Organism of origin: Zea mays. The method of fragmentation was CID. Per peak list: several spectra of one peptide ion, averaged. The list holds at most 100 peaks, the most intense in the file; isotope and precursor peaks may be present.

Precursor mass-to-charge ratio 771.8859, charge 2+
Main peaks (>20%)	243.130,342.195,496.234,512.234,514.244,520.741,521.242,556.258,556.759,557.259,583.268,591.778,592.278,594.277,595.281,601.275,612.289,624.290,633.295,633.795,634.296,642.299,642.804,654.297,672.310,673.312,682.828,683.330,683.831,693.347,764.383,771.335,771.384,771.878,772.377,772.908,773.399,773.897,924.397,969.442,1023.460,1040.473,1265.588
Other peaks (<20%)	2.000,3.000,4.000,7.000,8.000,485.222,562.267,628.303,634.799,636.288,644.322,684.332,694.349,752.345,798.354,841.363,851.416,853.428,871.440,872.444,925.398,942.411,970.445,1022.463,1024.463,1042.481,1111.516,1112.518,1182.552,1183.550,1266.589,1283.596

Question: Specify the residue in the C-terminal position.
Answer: A, alanine.

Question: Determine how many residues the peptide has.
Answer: The peptide has 17 residues.

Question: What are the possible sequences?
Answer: ELVGDSAPAEAAATVAA
Chance of being right: 0.99

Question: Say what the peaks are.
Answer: 243.130 = b2, 342.195 = b3, 496.234 = b5-H2O, 514.244 = b5, 583.268 = b6-H2O, 601.275 = b6, 644.322 = a7, 654.297 = b7-H2O, 672.310 = b7, 673.312 = b7 isotope, 771.878 = precursor++, 772.377 = precursor++ isotope, 853.428 = y10-H2O, 871.440 = y10, 872.444 = y10 isotope, 969.442 = b10, 970.445 = b10 isotope, 1022.463 = b11-H2O, 1040.473 = b11, 1111.516 = b12, 1112.518 = b12 isotope, 1182.552 = b13, 1183.550 = b13 isotope, 1265.588 = b14-H2O, 1266.589 = b14-H2O isotope, 1283.596 = b14

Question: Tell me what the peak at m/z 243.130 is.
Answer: At m/z 243.130 the ion is b2, which denotes the first 2 residues (EL), charge 1+.

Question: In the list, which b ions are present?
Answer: b2, b3, b5, b6, b7, b10, b11, b12, b13 and b14.